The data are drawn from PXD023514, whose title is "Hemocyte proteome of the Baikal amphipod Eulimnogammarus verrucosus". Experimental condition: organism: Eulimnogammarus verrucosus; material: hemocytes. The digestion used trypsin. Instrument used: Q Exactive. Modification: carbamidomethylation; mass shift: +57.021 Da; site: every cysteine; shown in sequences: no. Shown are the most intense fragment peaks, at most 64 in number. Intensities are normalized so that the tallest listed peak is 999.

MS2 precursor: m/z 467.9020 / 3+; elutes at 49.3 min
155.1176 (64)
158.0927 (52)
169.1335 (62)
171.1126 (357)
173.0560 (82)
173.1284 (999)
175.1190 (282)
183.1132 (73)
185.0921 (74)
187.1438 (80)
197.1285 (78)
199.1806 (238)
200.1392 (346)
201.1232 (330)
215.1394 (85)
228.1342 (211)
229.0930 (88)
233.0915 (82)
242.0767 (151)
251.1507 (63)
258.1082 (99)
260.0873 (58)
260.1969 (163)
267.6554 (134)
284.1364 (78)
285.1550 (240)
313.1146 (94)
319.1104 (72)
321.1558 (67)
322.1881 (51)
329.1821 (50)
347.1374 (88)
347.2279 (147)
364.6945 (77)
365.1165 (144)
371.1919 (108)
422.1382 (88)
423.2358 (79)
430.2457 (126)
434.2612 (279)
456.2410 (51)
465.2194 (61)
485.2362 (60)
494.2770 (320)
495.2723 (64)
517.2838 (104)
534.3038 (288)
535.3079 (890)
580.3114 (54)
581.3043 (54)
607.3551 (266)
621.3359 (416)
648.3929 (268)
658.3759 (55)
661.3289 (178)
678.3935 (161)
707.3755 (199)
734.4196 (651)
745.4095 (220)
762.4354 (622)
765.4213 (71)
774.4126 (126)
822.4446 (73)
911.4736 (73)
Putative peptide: YNNVHISGSPWK
Conf.: high, 90%
PTMs: none | Molecular formula: C64H92N18O18 | Theoretical neutral mass: 1400.6837 Da | Mass error: +0.3 ppm | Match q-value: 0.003
Peak annotations: 371.19 = b6²⁺, 430.25 = y3, 456.24 = y8²⁺, 517.28 = y4, 661.33 = y6, 774.41 = y7, 911.47 = y8